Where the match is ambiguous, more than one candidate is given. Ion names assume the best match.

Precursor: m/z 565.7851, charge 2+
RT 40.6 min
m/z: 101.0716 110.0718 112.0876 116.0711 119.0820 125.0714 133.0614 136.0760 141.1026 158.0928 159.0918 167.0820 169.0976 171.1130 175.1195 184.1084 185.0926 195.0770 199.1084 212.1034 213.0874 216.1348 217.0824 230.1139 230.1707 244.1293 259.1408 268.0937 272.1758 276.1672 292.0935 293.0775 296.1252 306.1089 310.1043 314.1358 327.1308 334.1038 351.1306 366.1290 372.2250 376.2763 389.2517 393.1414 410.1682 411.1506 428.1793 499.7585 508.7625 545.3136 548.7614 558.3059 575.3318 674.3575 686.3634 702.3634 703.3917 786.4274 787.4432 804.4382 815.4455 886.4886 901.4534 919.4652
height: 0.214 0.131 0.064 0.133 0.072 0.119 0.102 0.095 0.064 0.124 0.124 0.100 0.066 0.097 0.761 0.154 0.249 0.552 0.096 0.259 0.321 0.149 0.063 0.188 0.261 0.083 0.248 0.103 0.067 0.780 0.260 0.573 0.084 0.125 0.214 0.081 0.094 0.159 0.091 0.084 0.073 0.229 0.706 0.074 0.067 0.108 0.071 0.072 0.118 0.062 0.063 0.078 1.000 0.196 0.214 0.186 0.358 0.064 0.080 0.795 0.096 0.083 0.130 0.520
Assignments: imm. Q (101.0716), imm. R-NH3 (112.0876), y1-NH3 (158.0928), imm. W (159.0918), y1 (175.1195), a2 (184.1084), int. PD-CO (185.0926), b2-NH3 (195.0770), b2 (212.1034), int. PD (213.0874), int. DT (217.0824), int. TQ (230.1139), y2-NH3 (259.1408), y2 (276.1672), int. PDT-H2O (296.1252), b3-NH3 (310.1043), int. PDT (314.1358), b3 (327.1308), y3-NH3 (372.2250), y3 (389.2517), b4-H2O (410.1682), b4-NH3 (411.1506), b4 (428.1793), y8-H2O^2+ (499.7585), y8^2+ (508.7625), y4-NH3 (558.3059), y4 (575.3318), y5-NH3 (686.3634), y5 (703.3917), y6-H2O (786.4274), y6 (804.4382), y7-H2O (901.4534), y7 (919.4652)
Shortlist:
  NPDTQWLTR (confidence 99%)
Mods: none; Intensity explained: 69%; Bond coverage: 8 of 8; Protein match: Ribosomal protein L15 (RPL15, I3JVR4); Protein positions: 145-153; Taxon: Oreochromis niloticus; Measured neutral mass: 1129.556 Da; Order not shown by the fragments: none

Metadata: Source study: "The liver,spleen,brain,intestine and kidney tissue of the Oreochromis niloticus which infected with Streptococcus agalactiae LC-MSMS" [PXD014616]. Origin (species): Oreochromis niloticus niloticus. Conditions of this sample: fraction: 5. Enzyme used for proteolysis: trypsin. The instrument was Q Exactive, and the fragmentation method was HCD.